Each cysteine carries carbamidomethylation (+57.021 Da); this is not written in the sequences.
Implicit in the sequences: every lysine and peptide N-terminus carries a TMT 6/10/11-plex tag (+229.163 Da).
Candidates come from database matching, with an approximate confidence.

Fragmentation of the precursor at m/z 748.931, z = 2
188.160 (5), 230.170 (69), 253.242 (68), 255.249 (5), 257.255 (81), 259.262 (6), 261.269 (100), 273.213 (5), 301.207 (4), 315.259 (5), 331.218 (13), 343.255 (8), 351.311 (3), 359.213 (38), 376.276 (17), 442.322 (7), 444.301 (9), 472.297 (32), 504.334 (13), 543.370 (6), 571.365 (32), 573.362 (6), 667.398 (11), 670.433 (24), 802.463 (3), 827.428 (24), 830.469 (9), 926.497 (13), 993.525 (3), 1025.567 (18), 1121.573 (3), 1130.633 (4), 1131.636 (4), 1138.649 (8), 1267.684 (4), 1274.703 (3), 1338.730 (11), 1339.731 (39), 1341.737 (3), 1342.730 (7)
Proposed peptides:
1. EIVVCYQK (very high, 99%)
Modifications: only the fixed ones
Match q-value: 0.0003
Protein's organism: Mytilus galloprovincialis
Precursor neutral mass: 1495.847 Da
Order not shown by the fragments: none
Assignments:
188.160 5 ?
230.170 69 intact tag
253.242 68 ?
255.249 5 ?
257.255 81 ?
259.262 6 ?
261.269 100 ?
273.213 5 ?
301.207 4 ?
315.259 5 ?
331.218 13 a1
343.255 8 ?
351.311 3 ?
359.213 38 b1
376.276 17 y1
442.322 7 ?
444.301 9 a2
472.297 32 b2
504.334 13 y2
543.370 6 a3
571.365 32 b3
573.362 6 ?
667.398 11 y3
670.433 24 b4
802.463 3 ?
827.428 24 y4
830.469 9 b5
926.497 13 y5
993.525 3 b6
1025.567 18 y6
1121.573 3 ?
1130.633 4 ?
1131.636 4 ?
1138.649 8 y7
1267.684 4 ?
1274.703 3 ?
1338.730 11 ?
1339.731 39 ?
1341.737 3 ?
1342.730 7 ?

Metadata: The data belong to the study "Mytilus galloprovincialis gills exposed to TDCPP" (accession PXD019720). This sample is of Mytilus galloprovincialis origin. Gill proteins extracted in urea/thiourea/CHAPS, pooled (4 gills), acetone-precipitated, reduced, alkylated, trypsin-digested, TMT6plex-labelled, high-pH reversed-phase fractionated (8 fractions); nanoLC-MS/MS on an LTQ Orbitrap Elite. Peptides were produced with trypsin as the protease. Tandem mass spectra were obtained on LTQ Orbitrap Elite.